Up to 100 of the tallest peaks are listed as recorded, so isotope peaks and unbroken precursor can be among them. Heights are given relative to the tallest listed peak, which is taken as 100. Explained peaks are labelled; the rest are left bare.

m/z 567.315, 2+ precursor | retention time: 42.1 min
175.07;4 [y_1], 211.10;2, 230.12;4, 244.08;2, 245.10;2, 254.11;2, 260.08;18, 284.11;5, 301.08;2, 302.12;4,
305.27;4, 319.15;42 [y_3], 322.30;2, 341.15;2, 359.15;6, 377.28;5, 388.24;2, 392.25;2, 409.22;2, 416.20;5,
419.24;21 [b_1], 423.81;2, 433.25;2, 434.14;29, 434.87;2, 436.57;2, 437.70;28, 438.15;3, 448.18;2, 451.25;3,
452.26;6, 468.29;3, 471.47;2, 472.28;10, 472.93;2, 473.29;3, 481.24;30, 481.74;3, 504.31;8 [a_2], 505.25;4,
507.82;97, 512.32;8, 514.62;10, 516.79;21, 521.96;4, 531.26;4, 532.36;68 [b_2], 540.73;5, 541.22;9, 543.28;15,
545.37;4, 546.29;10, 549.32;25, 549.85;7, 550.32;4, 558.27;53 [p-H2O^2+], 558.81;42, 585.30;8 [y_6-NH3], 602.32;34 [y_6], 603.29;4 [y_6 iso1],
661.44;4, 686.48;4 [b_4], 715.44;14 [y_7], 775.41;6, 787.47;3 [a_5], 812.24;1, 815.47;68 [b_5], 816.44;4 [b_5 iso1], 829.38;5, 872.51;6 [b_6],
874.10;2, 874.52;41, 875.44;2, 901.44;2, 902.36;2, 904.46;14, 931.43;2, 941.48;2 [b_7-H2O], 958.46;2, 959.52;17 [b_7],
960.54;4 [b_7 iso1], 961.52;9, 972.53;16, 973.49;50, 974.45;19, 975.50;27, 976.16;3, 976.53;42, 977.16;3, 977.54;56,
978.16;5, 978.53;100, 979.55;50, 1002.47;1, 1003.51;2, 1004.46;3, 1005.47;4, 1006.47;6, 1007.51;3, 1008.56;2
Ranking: {"[TMTpro]-NLPGEGSR": "confident, 99%"}
Elemental formula: C41[13C]7H81N13[15N]2O16
Bonds covered: 6 of 7
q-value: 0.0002
Order not shown by the fragments: P3-G4

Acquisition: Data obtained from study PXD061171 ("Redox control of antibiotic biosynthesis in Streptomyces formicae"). Species: Streptomyces formicae. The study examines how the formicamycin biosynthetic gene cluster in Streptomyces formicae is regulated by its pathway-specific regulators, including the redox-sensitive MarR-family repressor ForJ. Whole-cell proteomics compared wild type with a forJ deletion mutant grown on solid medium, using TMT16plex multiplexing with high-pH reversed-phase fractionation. Proteolytic enzyme: trypsin. These are CID spectra acquired on Orbitrap Eclipse. Fragment masses are of low resolution, good to about 0.5 m/z.